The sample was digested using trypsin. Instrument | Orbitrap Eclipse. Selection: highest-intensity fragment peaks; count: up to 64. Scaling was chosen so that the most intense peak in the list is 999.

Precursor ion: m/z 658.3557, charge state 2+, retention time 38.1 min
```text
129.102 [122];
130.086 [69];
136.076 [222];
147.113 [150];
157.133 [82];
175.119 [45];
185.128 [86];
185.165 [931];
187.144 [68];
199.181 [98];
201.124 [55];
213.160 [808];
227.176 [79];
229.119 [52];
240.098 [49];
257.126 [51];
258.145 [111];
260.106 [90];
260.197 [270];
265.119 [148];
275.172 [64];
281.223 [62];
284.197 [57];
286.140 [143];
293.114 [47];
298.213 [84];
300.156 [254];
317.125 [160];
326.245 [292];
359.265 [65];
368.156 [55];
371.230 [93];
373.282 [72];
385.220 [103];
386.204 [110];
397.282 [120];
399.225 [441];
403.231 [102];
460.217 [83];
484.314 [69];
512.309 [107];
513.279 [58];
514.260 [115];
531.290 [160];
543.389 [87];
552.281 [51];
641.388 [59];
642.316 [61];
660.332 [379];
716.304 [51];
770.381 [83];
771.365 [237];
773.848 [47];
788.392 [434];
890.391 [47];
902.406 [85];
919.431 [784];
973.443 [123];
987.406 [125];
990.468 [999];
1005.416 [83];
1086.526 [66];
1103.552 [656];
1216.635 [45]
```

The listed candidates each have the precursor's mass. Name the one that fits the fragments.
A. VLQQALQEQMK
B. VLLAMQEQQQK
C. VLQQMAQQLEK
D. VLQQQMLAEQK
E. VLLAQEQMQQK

Select B (VLLAMQEQQQK).

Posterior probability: 99%
Fragment ions:
990.468	y8+
185.165	a2+
213.160	b2+
919.431	y7+
1103.552	y9+
788.392	y6+
660.332	y5+
326.245	b3+
771.365	y6-NH3+
531.290	y4+
147.113	y1+
973.443	y8-NH3+
129.102	y1-H2O+
397.282	b4+
514.260	y4-NH3+
258.145	y2-NH3+
386.204	y3-NH3+
385.220	y3-H2O+
403.231	y3+
199.181	internal-LL-CO
260.106	internal-MQ
185.128	internal-LA
902.406	y7-NH3+
298.213	internal-LLA
460.217	y7++
770.381	y6-H2O+
157.133	internal-LA-CO
227.176	internal-LL
130.086	y1-NH3+
1086.526	y9-NH3+
275.172	y2+
642.316	y5-H2O+
513.279	y4-H2O+
552.281	y9++
257.126	internal-QQ
1216.635	y10+